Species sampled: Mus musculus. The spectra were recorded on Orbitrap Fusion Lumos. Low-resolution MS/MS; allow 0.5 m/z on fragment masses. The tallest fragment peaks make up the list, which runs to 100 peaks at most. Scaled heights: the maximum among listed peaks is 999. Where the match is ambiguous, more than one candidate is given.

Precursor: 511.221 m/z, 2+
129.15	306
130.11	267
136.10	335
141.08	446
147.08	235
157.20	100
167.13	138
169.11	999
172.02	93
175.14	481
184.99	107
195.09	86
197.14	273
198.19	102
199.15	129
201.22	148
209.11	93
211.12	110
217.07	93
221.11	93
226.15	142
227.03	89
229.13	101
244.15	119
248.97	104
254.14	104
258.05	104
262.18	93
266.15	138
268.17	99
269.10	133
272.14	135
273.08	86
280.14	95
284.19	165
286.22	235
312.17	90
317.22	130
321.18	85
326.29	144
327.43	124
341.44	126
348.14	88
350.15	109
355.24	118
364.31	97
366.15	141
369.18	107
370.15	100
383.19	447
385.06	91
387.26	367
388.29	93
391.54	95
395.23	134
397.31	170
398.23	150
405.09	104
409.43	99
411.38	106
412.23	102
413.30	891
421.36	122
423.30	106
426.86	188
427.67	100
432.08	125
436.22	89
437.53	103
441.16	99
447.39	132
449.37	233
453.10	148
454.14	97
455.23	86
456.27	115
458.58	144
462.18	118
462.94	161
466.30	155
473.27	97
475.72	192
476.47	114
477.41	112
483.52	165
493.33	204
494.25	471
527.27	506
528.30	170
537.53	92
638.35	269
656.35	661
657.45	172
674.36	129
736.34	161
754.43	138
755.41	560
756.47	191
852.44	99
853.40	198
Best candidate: unidentified
Precursor neutral mass: 1020.427 Da